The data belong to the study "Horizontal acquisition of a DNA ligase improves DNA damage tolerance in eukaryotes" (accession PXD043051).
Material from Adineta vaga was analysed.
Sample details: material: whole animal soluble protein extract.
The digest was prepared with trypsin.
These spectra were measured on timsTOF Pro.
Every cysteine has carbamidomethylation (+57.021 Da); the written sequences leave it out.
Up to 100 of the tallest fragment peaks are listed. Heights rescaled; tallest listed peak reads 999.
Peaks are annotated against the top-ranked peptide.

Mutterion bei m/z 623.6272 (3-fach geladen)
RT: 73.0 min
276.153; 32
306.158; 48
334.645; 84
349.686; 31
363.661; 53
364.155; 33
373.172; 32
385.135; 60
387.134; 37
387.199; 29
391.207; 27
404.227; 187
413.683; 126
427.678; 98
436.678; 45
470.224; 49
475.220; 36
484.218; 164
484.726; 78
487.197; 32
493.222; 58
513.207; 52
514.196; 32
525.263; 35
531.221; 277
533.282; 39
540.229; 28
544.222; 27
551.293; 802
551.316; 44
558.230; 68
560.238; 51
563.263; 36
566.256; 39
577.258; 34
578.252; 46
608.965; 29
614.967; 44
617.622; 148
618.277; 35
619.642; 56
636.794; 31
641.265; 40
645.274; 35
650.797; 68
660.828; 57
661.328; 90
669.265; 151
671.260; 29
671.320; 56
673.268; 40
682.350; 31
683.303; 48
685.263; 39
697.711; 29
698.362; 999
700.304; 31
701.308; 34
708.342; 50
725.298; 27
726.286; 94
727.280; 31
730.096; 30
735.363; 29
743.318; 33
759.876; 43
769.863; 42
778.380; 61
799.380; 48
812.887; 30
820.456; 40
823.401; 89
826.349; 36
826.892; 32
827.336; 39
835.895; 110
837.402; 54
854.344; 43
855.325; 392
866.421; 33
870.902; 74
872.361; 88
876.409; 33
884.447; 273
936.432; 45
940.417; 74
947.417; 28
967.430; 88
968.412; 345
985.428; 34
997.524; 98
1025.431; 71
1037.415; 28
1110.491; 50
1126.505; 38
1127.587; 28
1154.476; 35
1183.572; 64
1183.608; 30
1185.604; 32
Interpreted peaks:
| m/z | ion |
|---|---|
| 276.15 | y4++ |
| 334.65 | b6-H2O++ |
| 349.69 | y5++ |
| 385.14 | b4-NH3 |
| 387.20 | y3-NH3 |
| 404.23 | y3 |
| 427.68 | b8-H2O++ |
| 436.68 | b8++ |
| 484.22 | b9-H2O++ |
| 487.20 | internal-DSFH |
| 493.22 | b9++ |
| 531.22 | b5-H2O |
| 533.28 | y4-H2O |
| 551.29 | y4 |
| 577.26 | b10-H2O++ |
| 617.62 | precursor-H2O+++ |
| 650.80 | b11-H2O++ |
| 660.83 | y10++ |
| 661.33 | y10++ 13C |
| 669.27 | b6-NH3 |
| 698.36 | y5 |
| 725.30 | b7-H2O |
| 726.29 | b7-NH3 |
| 743.32 | b7 |
| 826.89 | y13-NH3++ |
| 854.34 | b8-H2O |
| 855.33 | b8-NH3 |
| 866.42 | y6-H2O |
| 870.90 | y14++ |
| 872.36 | b8 |
| 884.45 | y6 |
| 967.43 | b9-H2O |
| 968.41 | b9-NH3 |
| 985.43 | b9 |
| 997.52 | y7 |
| 1154.48 | b10-NH3 |
| 1183.57 | y9 |
Likeliest peptide: QADSFHGELWFFTQR
Reliability: 99%
Modifications: none
Precursor mass error: -2.4 ppm
Explained intensity: 65%
Bonds covered: 9 of 14
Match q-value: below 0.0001
Observed mass: 1867.860 Da